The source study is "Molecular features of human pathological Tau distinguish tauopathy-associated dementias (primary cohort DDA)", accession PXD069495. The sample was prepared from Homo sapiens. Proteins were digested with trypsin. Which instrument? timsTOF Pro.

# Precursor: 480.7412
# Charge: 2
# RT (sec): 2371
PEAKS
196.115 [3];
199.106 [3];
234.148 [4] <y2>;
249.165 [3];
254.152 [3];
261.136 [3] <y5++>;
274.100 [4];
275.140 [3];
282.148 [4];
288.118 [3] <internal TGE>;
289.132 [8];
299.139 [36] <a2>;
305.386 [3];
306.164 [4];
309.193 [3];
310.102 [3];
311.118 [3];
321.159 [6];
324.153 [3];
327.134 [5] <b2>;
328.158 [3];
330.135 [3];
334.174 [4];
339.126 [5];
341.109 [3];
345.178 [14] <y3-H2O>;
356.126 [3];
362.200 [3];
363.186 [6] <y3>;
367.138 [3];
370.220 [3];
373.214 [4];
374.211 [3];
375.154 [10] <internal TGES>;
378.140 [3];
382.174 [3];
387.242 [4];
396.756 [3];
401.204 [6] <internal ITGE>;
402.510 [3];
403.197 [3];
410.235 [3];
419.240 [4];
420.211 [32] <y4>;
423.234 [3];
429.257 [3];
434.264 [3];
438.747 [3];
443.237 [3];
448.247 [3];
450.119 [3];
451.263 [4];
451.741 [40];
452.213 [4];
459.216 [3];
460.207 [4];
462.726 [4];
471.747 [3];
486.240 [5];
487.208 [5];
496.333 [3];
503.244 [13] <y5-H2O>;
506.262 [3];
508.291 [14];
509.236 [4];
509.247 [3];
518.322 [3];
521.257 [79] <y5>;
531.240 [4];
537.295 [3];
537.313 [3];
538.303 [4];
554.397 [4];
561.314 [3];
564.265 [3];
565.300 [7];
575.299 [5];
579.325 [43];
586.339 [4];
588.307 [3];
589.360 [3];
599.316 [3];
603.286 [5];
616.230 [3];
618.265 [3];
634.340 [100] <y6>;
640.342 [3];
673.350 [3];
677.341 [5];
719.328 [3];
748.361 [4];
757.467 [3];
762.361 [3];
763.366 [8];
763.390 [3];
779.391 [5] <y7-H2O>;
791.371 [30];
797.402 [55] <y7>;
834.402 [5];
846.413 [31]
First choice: YYITGESK
Reliability: confident
Modifications: none
Error: +8.1 ppm
Share of listed intensity explained: 46%
Cleavages seen: 6 of 7
Measured neutral mass: 959.468 Da